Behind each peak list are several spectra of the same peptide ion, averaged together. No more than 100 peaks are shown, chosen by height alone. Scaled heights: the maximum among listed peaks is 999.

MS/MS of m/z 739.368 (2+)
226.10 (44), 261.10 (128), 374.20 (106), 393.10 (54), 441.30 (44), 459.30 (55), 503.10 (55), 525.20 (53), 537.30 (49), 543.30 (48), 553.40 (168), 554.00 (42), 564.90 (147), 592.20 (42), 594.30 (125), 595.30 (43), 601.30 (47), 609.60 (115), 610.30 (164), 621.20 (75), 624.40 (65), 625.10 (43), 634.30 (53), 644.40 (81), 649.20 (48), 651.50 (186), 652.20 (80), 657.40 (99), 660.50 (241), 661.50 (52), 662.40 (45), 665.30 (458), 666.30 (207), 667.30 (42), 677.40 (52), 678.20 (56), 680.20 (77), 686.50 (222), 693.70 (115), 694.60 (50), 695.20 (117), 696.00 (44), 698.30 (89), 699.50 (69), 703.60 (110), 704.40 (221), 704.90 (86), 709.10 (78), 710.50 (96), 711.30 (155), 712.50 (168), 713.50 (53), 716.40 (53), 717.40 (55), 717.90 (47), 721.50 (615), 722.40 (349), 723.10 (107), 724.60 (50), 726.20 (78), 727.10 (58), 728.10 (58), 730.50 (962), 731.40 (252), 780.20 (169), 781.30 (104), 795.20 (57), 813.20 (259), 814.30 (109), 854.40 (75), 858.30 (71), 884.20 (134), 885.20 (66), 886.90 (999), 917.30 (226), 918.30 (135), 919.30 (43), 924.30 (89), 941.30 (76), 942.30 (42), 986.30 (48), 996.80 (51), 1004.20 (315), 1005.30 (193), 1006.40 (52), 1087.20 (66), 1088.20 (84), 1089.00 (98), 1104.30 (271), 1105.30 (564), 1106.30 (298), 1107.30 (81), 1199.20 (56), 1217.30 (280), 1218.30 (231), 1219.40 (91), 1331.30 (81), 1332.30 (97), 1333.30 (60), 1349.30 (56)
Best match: ASTITSHDAGYINK
How sure: 0.99
Also possible: none
Mods: none
Monoisotopic mass: 1476.7209 Da
Intensity explained: 46%
Species: Escherichia coli
Peak labels: 261.10 is y2, 374.20 is y3, 537.30 is y4, 553.40 is y10++, 594.30 is y5, 595.30 is y5 isotope, 609.60 is y11++ or b12++, 660.50 is y12++, 665.30 is y6, 666.30 is y6 isotope, 680.20 is b7-H2O, 698.30 is b7, 703.60 is y13++, 730.50 is p-H2O++, 780.20 is y7, 781.30 is y7 isotope, 795.20 is b8-H2O, 813.20 is b8, 814.30 is b8 isotope, 884.20 is b9, 885.20 is b9 isotope, 917.30 is y8, 918.30 is y8 isotope, 941.30 is b10, 942.30 is b10 isotope, 986.30 is y9-H2O, 1004.20 is y9, 1005.30 is y9 isotope, 1104.30 is b11, 1105.30 is y10, 1106.30 is y10 isotope, 1217.30 is b12, 1331.30 is b13

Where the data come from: The sample analysed here came from Escherichia coli. The fragmentation method was CID. Fragment tolerance: 0.5 m/z.